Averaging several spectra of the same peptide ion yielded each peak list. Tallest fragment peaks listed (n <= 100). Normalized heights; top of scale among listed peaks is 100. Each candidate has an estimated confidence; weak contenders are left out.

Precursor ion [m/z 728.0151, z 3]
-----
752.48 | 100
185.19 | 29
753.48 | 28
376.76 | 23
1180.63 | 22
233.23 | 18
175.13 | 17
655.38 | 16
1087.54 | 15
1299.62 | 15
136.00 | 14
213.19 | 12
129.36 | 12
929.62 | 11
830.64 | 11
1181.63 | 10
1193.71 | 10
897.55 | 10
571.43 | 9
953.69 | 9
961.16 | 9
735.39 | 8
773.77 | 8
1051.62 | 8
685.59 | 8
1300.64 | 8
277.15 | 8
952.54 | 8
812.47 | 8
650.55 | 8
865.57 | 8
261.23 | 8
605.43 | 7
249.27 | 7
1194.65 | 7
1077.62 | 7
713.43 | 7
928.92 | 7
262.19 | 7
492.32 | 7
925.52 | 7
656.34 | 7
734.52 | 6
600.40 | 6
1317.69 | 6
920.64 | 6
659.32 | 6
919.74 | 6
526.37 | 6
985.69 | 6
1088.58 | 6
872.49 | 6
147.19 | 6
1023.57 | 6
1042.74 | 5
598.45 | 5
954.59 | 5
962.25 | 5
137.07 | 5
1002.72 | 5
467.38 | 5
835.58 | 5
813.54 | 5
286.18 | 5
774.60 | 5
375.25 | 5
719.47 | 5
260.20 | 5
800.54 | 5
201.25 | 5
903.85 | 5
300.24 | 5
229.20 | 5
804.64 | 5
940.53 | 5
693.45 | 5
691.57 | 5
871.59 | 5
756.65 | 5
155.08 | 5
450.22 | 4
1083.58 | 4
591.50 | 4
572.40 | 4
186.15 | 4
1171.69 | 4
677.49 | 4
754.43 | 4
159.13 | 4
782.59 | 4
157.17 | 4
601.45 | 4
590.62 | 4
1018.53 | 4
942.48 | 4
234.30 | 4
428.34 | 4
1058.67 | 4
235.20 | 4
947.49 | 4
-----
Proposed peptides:
1. LVFEADHISM[+15.9949]ASIPGMYER, 99%
Mods: oxidation on M10 | Molecular formula: C96H148N24O30S2 | Monoisotopic mass: 2181.0235 Da | Matched intensity: 45% | Backbone bonds with an ion: 11 of 18 | Residues whose order the peaks leave open: L1-V2, F3-H7, S9-M10, Y17-E18
Annotated peaks: y6 = 752.48; a2 = 185.19; y6 M+1 = 753.48; y6++ = 376.76; y1 = 175.13; y5 = 655.38; b12-H2O = 1299.62; imm(Y) = 136.00; b2 = 213.19; a8 = 897.55; b10-H2O++ = 571.43; y6-NH3 = 735.39; b12-H2O M+1 = 1300.64; y8 = 952.54; b7 = 812.47; y7 = 865.57; b8 = 925.52; y5 M+1 = 656.34; b12 = 1317.69; b12++ = 659.32; y17++ = 985.69; y9 = 1023.57; y4 = 598.45; y3 = 467.38; b7 M+1 = 813.54; y2-H2O = 286.18; y1-H2O = 157.17

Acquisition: Sample origin: Zea mays. Fragmentation was carried out by HCD. Expect fragment mass errors of up to 0.5 m/z.